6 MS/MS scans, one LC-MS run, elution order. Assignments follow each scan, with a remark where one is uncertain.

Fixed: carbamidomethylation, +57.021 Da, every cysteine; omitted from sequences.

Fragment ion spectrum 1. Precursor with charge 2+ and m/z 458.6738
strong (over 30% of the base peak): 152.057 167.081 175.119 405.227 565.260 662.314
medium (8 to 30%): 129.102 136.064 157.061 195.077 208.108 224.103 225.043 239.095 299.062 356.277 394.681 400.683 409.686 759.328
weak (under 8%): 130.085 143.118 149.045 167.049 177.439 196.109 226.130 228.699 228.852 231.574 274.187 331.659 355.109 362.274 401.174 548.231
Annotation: 157.061 = b2-H3PO4+; 175.119 = y1+; 274.187 = y2+; 331.659 = y5++; 405.227 = y3+; 409.686 = prec-H3PO4++; 548.231 = y4-NH3+; 565.260 = y4+; 662.314 = y5+
Assignment: SS(+79.97)PCMVR (80%) or S(+79.97)SPCMVR (20%)
Same sequence; the site is what is uncertain.
Measured neutral mass: 915.333 Da

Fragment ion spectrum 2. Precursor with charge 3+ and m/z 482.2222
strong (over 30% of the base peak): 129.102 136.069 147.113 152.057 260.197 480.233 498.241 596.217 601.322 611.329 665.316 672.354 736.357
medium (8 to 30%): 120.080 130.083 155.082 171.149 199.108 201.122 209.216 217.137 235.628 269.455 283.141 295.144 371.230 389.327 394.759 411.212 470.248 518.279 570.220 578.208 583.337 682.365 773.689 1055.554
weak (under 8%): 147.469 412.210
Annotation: 129.102 = y1-H2O+; 147.113 = y1+; 201.122 = int SL; 260.197 = y2+; 371.230 = y3-H2O+; 411.212 = b4-H3PO4+; 498.241 = b5-H3PO4+; 518.279 = y4+; 578.208 = b5-H2O+; 596.217 = b5+; 601.322 = y5-CH4SO+; 611.329 = b6-H3PO4+; 665.316 = y5+; 672.354 = y6-CH4SO+; 682.365 = b7-H3PO4+; 736.357 = y6+
Assignment: S(+79.97)RQGSLAM(+15.99)EELK (95%)
Modifications: phosphorylation on S1 and oxidation on M8
Elemental formula: C55H98N17O24PS
Mass error: +1.3 ppm
Intensity explained: 61%
Measured neutral mass: 1443.645 Da
Order taken from the database: S1-S5

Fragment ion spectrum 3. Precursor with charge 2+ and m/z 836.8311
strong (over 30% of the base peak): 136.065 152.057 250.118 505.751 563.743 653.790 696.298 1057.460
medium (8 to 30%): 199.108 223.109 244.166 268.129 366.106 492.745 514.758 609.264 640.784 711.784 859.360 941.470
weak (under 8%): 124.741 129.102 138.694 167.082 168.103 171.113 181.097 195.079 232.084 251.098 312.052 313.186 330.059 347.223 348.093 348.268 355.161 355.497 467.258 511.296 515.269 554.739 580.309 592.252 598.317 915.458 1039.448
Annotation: 129.102 = y1-H2O+; 223.109 = a2+; 244.166 = y2+; 313.186 = y3-H3PO4+; 348.093 = int PTS(+79.97)-H2O; 366.106 = int PTS(+79.97); 563.743 = y10-H3PO4++; 598.317 = y6-H3PO4+; 609.264 = y5+; 696.298 = y6+; 711.784 = y12++; 859.360 = y7+; 1039.448 = y9-H2O+; 1057.460 = y9+
Assignment: YSPTS(+79.97)PTYSPTS(+79.97)PK (85%) or YSPT(+79.97)SPTYSPTS(+79.97)PK (10%)
Same sequence; the site is what is uncertain.
Modifications: phosphorylation on S5 and phosphorylation on S12
Elemental formula: C68H103N15O30P2
Mass error: +0.4 ppm
Intensity explained: 41%
Measured neutral mass: 1671.648 Da
Order taken from the database: Y1-S2, P3-S5, P6-T7, P10-S12, P13-K14

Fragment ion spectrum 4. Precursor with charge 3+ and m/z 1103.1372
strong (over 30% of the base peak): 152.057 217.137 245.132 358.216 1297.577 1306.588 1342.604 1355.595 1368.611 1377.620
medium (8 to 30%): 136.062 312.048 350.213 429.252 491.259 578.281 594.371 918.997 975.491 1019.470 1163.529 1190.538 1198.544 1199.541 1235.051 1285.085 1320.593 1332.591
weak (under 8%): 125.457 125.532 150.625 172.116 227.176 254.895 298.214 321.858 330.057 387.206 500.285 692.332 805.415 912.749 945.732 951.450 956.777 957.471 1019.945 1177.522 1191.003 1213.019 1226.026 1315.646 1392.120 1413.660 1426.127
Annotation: 217.137 = a2+; 245.132 = b2+; 298.214 = int LLA; 358.216 = b3+; 429.252 = b4+; 491.259 = y5+; 500.285 = b5+; 692.332 = y7+; 805.415 = y8+; 975.491 = y10-H3PO4+
Assignment: MLLAAGSAASGNNHRDDDTAS(+79.97)VTS(+79.97)LNSSATGR (25%) or MLLAAGS(+79.97)AASGNNHRDDDTASVTS(+79.97)LNSSATGR (10%) or MLLAAGSAAS(+79.97)GNNHRDDDTASVTS(+79.97)LNSSATGR (10%) or MLLAAGSAASGNNHRDDDTAS(+79.97)VT(+79.97)SLNSSATGR (10%)
Same sequence; the site is what is uncertain.
Measured neutral mass: 3306.390 Da

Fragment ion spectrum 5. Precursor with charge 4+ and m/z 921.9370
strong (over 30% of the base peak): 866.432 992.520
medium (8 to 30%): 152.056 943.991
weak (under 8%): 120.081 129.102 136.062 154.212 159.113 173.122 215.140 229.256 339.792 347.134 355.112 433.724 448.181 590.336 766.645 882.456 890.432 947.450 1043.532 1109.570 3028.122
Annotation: 215.140 = b2+; 433.724 = y7++; 866.432 = y7+; 943.991 = y16++; 992.520 = y17++
Assignment: ITSVSTGNLCTEEQT(+79.97)PPPRPEAYPIPTQTYTR (20%) or ITS(+79.97)VSTGNLCTEEQTPPPRPEAYPIPTQTYTR (15%) or ITSVS(+79.97)TGNLCTEEQTPPPRPEAYPIPTQTYTR (10%) or ITSVST(+79.97)GNLCTEEQTPPPRPEAYPIPTQTYTR (5%)
Same sequence; the site is what is uncertain.
Measured neutral mass: 3683.719 Da

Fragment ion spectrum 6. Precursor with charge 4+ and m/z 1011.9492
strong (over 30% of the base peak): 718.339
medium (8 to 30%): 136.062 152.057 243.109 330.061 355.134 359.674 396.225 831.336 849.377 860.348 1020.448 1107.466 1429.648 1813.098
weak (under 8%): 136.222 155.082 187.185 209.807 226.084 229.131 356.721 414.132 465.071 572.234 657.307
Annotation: 155.082 = int PG; 226.084 = b2-NH3+; 243.109 = b2+; 359.674 = y7++; 396.225 = int PGLQ; 572.234 = int PSGSQD; 718.339 = y7+; 849.377 = y8+; 860.348 = b8+; 1107.466 = y10+; 1429.648 = b14+
Assignment: NQMGDSNISSPGLQPS(+79.97)TQLSNLGSTETLEEMPSGSQDK (10%) or NQMGDSNISSPGLQPSTQLS(+79.97)NLGSTETLEEMPSGSQDK (10%) or NQMGDSNISSPGLQPSTQLSNLGS(+79.97)TETLEEMPSGSQDK (10%) or NQMGDSNISS(+79.97)PGLQPSTQLSNLGSTETLEEMPSGSQDK (10%)
Same sequence; the site is what is uncertain.
Measured neutral mass: 4043.768 Da

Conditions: The origin of the sample is Homo sapiens. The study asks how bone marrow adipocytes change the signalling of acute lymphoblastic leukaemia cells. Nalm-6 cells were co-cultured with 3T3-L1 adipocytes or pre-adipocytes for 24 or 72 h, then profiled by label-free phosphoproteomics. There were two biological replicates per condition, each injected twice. Conditions of this sample: strain: Nalm-6; material: leukaemia cells isolated from co-culture; health: acute lymphoblastic leukaemia; medium: RPMI 1640 with 10% FBS; extract: phosphopeptides (TiO2 enrichment). The proteins underwent trypsin digestion. Note that the instrument was Q Exactive.